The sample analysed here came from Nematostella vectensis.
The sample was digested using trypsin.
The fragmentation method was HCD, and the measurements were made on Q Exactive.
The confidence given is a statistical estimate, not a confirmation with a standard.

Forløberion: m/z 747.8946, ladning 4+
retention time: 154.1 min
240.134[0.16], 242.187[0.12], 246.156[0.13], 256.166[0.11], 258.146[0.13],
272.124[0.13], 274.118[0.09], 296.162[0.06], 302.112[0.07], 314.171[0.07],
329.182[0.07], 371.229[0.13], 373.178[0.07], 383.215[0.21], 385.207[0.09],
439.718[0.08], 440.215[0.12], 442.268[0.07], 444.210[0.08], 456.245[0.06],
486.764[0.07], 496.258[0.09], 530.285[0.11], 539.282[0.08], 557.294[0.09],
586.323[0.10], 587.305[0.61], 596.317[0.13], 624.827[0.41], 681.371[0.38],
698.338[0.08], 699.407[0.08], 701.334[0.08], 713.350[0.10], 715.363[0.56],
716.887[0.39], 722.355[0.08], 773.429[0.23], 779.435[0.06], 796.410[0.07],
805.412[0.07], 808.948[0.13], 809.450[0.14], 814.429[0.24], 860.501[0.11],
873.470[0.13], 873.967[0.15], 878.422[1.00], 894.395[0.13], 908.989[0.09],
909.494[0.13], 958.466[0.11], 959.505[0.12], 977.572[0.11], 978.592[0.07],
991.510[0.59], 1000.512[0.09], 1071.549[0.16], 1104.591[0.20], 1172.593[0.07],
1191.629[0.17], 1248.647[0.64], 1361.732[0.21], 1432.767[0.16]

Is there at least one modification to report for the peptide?
No modification to report.

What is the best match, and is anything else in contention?
LKEGTGIDWATAEALALGSLLYQGFHAR (prob. 0.99)

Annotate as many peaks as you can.
240.134 int KE-H2O | 242.187 b2 | 246.156 y2 | 256.166 int ALA | 258.146 int KE | 272.124 int AEA | 274.118 int DW-CO | 296.162 int EAL-H2O | 302.112 int DW | 314.171 int EAL | 329.182 int GTGI | 371.229 b3 | 383.215 y3 | 385.207 int AEAL | 439.718 y7 2+ | 496.258 y8 2+ | 530.285 y4 | 586.323 b6 | 587.305 y5 | 596.317 y10 2+ | 624.827 y11 2+ | 681.371 y12 2+ | 698.338 y6-NH3 | 699.407 b7 | 713.350 b14-H2O 2+ | 715.363 y6 | 716.887 y13 2+ | 722.355 b14 2+ | 773.429 y14 2+ | 805.412 b16-H2O 2+ | 808.948 y15 2+ | 809.450 y15 2+ 13C | 814.429 b8 | 873.470 y16 2+ | 873.967 y16 2+ 13C | 878.422 y7 | 908.989 y17 2+ | 909.494 y17 2+ 13C | 959.505 y18 2+ | 991.510 y8 | 1000.512 b9 | 1071.549 b10 | 1104.591 y9 | 1172.593 b11 | 1191.629 y10 | 1248.647 y11 | 1361.732 y12 | 1432.767 y13

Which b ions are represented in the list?
b2, b3, b6, b7, b8, b9, b10, b11 and b14.

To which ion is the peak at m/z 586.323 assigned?
It is b6 at m/z 586.323: the first 6 residues (LKEGTG), charge 1+.

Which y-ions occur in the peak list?
y2, y3, y4, y5, y6, y7, y8, y9, y10, y11, y12, y13, y14, y15, y16, y17 and y18.

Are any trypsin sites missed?
The sequence shows 1: after K2.